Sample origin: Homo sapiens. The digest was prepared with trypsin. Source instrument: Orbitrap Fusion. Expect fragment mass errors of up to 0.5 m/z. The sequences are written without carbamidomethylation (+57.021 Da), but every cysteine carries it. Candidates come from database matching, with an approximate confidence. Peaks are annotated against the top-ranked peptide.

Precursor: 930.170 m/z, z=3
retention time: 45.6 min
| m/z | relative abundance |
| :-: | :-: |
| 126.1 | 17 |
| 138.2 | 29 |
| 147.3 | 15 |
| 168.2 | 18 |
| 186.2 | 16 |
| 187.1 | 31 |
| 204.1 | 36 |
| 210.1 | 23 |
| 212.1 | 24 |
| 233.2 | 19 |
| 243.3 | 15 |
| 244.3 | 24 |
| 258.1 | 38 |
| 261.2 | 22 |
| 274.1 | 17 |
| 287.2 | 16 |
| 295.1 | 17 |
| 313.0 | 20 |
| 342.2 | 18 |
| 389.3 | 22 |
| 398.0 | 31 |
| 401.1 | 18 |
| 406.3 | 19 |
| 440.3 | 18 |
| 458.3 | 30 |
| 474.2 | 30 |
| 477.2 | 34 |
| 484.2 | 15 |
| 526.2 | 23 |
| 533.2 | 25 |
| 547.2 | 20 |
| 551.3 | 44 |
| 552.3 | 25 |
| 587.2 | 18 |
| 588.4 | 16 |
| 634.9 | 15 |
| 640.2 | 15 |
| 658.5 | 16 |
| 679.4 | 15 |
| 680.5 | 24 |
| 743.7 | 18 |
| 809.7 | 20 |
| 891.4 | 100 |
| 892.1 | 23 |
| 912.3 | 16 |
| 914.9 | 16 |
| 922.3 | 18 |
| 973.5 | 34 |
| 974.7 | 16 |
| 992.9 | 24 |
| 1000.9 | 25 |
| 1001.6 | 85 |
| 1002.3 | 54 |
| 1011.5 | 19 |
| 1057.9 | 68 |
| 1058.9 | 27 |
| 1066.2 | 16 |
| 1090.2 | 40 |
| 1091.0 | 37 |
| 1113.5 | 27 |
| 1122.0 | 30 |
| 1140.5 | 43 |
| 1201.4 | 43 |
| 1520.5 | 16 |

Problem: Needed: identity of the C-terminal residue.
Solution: It is lysine (K).

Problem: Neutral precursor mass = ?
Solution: The calculation (m/z − 1.00728) × 3 returns 2787.488 Da.

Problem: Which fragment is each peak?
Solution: 147.3 -> y1, 244.3 -> y2, 551.3 -> y5, 679.4 -> y6, 743.7 -> y13^2+, 891.4 -> y16^2+, 1001.6 -> y18^2+, 1057.9 -> y19^2+, 1122.0 -> y20^2+, 187.1 -> b2, 258.1 -> b3, 389.3 -> b4, 547.2 -> b6, 458.3 -> b5-H2O

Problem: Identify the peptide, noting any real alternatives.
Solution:
1. EGAMSAQLGYPVVGWHIANKKPPLPK (prob. 99%)

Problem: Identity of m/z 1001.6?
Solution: The peak at m/z 1001.6 is y18^2+: the last 18 residues (GYPVVGWHIANKKPPLPK), charge 2+.